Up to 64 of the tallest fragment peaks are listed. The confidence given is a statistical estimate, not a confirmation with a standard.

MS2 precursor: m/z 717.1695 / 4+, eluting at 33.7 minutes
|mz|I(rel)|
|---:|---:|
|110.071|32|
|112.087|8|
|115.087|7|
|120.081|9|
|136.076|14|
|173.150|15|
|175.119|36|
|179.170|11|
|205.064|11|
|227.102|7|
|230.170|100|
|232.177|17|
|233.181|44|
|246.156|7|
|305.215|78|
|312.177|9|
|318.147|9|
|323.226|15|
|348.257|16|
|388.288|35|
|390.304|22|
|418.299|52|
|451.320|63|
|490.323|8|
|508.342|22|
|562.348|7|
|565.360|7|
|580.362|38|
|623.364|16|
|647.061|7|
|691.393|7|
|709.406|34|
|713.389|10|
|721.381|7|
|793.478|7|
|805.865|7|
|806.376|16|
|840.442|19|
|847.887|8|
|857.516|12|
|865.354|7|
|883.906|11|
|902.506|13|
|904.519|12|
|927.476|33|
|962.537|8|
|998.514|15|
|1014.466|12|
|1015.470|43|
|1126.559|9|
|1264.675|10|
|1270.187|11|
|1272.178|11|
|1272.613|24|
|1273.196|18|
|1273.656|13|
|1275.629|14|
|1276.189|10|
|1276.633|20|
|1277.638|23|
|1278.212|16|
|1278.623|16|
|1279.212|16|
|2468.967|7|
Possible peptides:
1. [TMTpro]-LK[TMTpro]EAK[TMTpro]EQQASMEEK[TMTpro] (high, 99%)
Modified residues: a TMTpro tag on the N-terminus, a TMTpro tag on K2, a TMTpro tag on K5 and a TMTpro tag on K14
Precursor mass error: +2.3 ppm
Matched intensity: 32%
Cleavages seen: 9 of 13
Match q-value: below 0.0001
Taxon: Homo sapiens
Fragment ions:
451.320  y1
580.362  y2
709.406  y3
840.442  y4
927.476  y5
998.514  y6
1126.559  y7
418.299  b1
490.323  b3++
647.061  b9+++
562.348  y2-H2O
691.393  y3-H2O
390.304  a1
305.215  intact tag

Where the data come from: Source species: Homo sapiens. Recorded for this sample: strain: LNCaP; material: nuclear lysate. The digest was prepared with trypsin. How were the spectra acquired? On Orbitrap Exploris 480, using HCD.